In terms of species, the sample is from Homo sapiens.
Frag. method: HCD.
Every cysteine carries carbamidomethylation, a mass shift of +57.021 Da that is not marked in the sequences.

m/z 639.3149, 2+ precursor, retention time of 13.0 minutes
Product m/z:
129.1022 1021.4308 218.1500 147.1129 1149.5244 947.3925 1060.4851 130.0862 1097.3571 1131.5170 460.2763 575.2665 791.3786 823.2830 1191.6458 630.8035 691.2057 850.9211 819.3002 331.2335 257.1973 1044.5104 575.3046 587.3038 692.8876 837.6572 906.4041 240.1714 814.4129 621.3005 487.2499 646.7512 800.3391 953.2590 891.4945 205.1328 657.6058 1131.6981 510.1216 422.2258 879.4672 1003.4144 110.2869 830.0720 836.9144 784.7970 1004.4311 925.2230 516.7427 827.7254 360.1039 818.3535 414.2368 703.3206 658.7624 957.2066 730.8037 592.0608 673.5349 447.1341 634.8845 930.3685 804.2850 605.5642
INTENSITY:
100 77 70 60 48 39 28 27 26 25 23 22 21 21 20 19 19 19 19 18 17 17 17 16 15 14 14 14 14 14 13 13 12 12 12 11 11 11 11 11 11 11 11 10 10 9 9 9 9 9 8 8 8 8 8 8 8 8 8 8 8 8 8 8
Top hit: KKDDTDDEIAK
Confidence in the match: 0.99
Modifications: none
Calculated monoisotopic mass: 1276.6147 Da
Precursor mass error: +0.4 ppm
Intensity explained: 61%
Cleavages seen: 9 of 10
Protein match: Calnexin (CANX, P27824)
Measured neutral mass: 1276.615 Da
Order not fixed by the main ion series: T5-D6
Fragment ions:
y1-H2O: 129.10
y1-NH3: 130.09
y1: 147.11
y2: 218.15
b2-NH3: 240.17
b2: 257.20
y3: 331.23
internal DDE: 360.10
internal DDTD: 447.13
y4: 460.28
b4: 487.25
y10²⁺: 575.27
y5: 575.30
p-NH3²⁺: 630.80
b6: 703.32
y7: 791.38
b7-H2O: 800.34
b7: 818.35
y8: 906.40
b8-NH3: 930.37
b8: 947.39
y9-H2O: 1003.41
y9: 1021.43
b9: 1060.49
b10: 1131.52
y10: 1149.52